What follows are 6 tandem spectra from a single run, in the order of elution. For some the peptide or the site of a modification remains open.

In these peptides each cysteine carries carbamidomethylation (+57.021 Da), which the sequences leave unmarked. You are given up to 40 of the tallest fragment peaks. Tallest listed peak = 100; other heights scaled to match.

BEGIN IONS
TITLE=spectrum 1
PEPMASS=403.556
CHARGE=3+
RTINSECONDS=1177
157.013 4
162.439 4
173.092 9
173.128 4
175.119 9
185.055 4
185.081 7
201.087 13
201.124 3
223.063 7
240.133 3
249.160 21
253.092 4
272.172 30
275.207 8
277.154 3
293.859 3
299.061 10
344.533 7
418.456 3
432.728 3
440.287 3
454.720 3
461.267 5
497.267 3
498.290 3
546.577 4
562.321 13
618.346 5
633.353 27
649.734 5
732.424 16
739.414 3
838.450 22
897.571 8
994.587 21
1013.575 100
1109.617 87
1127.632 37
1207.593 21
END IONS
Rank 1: YLAEVATGEKK
Est. probability: 0.95
Other candidates: none close
Precursor neutral mass: 1207.646 Da
Labelled peaks: 275.207 (y2), 461.267 (y4), 562.321 (y5), 633.353 (y6), 732.424 (y7), 277.154 (b2), 249.160 (a2)

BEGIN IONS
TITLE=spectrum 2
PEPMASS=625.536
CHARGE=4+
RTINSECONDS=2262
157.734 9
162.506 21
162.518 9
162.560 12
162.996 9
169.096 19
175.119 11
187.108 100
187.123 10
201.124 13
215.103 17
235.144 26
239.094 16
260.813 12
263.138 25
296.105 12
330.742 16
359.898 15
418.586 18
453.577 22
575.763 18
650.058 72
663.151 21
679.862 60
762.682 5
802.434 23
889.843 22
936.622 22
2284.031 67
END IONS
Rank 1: unassigned
Precursor neutral mass: 2498.115 Da

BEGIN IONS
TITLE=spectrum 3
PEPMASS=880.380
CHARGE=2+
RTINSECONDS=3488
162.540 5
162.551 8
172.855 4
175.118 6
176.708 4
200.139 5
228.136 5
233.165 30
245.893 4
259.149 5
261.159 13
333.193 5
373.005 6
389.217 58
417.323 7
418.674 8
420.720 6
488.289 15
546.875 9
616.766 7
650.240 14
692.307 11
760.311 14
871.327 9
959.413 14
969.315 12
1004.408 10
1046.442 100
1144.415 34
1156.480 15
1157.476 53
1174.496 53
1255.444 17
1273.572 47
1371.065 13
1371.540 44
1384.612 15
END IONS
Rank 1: FLQVQSAQES(+79.97)EEER
Est. probability: 0.85
Other candidates: something unlisted 0.15
Precursor neutral mass: 1758.745 Da
Labelled peaks: 175.118 (y1), 1144.415 (y9), 1371.540 (y11), 261.159 (b2), 389.217 (b3), 488.289 (b4), 760.311 (y6-H3PO4), 969.315 (y7-NH3), 959.413 (y8-H3PO4), 1046.442 (y9-H3PO4), 1174.496 (y10-H3PO4), 1255.444 (y10-NH3), 1273.572 (y11-H3PO4), 233.165 (a2), 200.139 (int. QV-CO), 228.136 (int. QV)

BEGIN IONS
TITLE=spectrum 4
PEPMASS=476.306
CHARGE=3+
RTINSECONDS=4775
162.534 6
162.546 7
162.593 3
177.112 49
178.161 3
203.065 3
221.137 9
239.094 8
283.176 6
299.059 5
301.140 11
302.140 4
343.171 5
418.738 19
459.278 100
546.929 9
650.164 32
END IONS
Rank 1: unidentified
Precursor neutral mass: 1425.896 Da

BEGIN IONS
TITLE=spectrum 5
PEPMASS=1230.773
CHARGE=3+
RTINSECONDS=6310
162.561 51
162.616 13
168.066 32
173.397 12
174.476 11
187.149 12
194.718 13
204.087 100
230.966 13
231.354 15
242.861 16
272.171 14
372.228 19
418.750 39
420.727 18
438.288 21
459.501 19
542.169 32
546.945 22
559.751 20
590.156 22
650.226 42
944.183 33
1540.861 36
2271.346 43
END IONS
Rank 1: no reliable match
Precursor neutral mass: 3689.297 Da

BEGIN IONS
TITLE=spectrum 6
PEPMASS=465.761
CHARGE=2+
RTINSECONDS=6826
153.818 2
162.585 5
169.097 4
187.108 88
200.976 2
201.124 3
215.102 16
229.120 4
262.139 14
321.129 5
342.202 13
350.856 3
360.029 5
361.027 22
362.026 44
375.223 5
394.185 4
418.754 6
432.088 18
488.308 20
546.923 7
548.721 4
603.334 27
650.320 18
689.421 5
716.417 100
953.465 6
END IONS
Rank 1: DVLDELVK
Est. probability: 0.70
Other candidates: something unlisted 0.30
Precursor neutral mass: 929.507 Da
Labelled peaks: 488.308 (y4), 603.334 (y5), 716.417 (y6), 215.102 (b2), 187.108 (a2), 201.124 (int. LD-CO), 229.120 (int. LD), 342.202 (int. ELV)

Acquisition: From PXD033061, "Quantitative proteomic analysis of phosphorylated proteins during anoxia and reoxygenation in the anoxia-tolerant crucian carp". The sample derives from Carassius carassius. Brain tissue lysed, acetone-precipitated, reduced, alkylated and trypsin-digested; phosphopeptides enriched on TiO2; nano-LC C18 50 cm, 180 min gradient; Q Exactive data-dependent top-10 HCD, label-free quantitation. Peptides were generated by digestion with trypsin. These spectra were measured on Q Exactive.